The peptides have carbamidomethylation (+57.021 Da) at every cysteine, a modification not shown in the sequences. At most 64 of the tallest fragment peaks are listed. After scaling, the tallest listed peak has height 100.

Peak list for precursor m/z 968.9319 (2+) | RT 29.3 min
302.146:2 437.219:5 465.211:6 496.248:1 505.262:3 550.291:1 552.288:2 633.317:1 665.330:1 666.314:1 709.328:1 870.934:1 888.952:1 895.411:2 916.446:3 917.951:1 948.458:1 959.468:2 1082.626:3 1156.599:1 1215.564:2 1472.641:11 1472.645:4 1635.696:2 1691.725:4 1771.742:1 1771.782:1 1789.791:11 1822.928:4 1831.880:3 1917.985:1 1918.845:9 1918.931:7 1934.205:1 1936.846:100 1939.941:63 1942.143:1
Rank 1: FPGYPCYGTNFHGTYR [0.85]
Elemental formula: C90H117N23O24S | Mass error: +6.7 ppm | Matched intensity: 53% | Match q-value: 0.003 | Protein: Keratin-associated protein 7-1 (Krtap7-1, Q9D3I6) | Location: 11-26 | Taxon: Mus musculus | Measured neutral mass: 1935.849 Da | Peptide ends: one end was not made by the enzyme | Stretches of unproven order: P2-G3, P5-C6, Y7-F11, G13-R16
Annotated peaks: 496.248 [y4], 633.317 [y5], 1215.564 [y10], 1472.641 [y12], 1635.696 [y13], 1789.791 [y15], 302.146 [b3], 465.211 [b4], 1771.782 [y15-H2O], 437.219 [a4], 1936.846 [prec]

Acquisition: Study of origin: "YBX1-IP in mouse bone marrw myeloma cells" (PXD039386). In terms of species, the sample is from Mus musculus. Cell lysis, YBX1 immunoprecipitation, SDS-PAGE, in-gel reduction (DTT), alkylation (iodoacetamide) and trypsin digestion, peptide extraction with acetonitrile/formic acid; LC-MS/MS on Q Exactive HF. The sample: material: bone marrow myeloma cells; treatment: immunoprecipitation with anti-YBX1 antibody; extract: YBX1 immunoprecipitate, in-gel trypsin digest. enzyme=trypsin. Instrument: Q Exactive HF, CID.